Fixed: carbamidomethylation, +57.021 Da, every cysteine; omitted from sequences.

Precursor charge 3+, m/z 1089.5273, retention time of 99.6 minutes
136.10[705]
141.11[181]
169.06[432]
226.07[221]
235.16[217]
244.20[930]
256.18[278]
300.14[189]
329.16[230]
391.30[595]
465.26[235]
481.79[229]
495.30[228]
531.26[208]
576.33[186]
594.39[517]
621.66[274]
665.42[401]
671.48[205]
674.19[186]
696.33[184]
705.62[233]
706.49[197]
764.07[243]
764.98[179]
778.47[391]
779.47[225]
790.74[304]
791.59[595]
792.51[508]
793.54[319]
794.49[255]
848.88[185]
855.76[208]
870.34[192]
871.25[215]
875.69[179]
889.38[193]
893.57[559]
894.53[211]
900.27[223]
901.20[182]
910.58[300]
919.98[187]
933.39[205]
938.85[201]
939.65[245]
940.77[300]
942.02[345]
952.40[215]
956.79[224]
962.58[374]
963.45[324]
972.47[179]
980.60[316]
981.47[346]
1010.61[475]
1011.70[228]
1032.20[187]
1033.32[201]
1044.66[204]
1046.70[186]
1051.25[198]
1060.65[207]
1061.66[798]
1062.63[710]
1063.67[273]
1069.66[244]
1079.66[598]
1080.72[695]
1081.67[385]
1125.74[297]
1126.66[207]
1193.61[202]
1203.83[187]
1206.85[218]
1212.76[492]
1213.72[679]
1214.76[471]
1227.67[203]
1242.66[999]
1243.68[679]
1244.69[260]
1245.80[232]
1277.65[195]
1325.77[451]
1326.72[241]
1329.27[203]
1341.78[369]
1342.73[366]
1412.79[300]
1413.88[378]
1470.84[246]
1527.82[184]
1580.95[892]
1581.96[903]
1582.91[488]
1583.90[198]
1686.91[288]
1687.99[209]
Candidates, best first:
- EIDHVALDSVYVQGCPASLSDAFSNSLFPK (0.99)
Precursor error: -0.0 ppm; Intensity explained: 51%; Bond coverage: 22 of 29; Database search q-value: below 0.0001; Source protein: Proteophosphoglycan ppg4, related (TGME49_224540, S8F0G0); Protein positions: 2987-3016; Order not fixed by the main ion series: I2-H4, Q13-G14, P16-A17, N25-L27, P29-K30
Peaks accounted for: 244.20 y2+, 391.30 y3+, 705.62 y6+, 792.51 y7+, 939.65 y8+, 1010.61 y9+, 1125.74 y10+, 1212.76 y11+, 1325.77 y12+, 1412.79 y13+, 1580.95 y15+, 790.74 y15++, 871.25 y16++, 1046.70 y29+++, 495.30 b4+, 594.39 b5+, 665.42 b6+, 778.47 b7+, 893.57 b8+, 980.60 b9+, 1079.66 b10+, 1242.66 b11+, 1341.78 b12+, 671.48 b12++, 764.07 b14++, 1686.91 b15+, 576.33 b5-H2O+, 1061.66 b10-H2O+, 962.58 b9-H2O+ or b18-H2O++, 136.10 imm. Y, 779.47 b7+ iso1, 793.54 y7+ iso1, 894.53 b8+ iso1, 1011.70 y9+ iso1, 1126.66 y10+ iso1, 1243.68 b11+ iso1, 1326.72 y12+ iso1, 1342.73 b12+ iso1, 1581.96 y15+ iso1, 1687.99 b15+ iso1

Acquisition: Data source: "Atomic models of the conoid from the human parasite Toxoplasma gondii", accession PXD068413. The analysed material came from Toxoplasma gondii. Protease: trypsin. Data acquired on Orbitrap Eclipse. Fragments were measured at unit resolution, so match them within 0.5 m/z.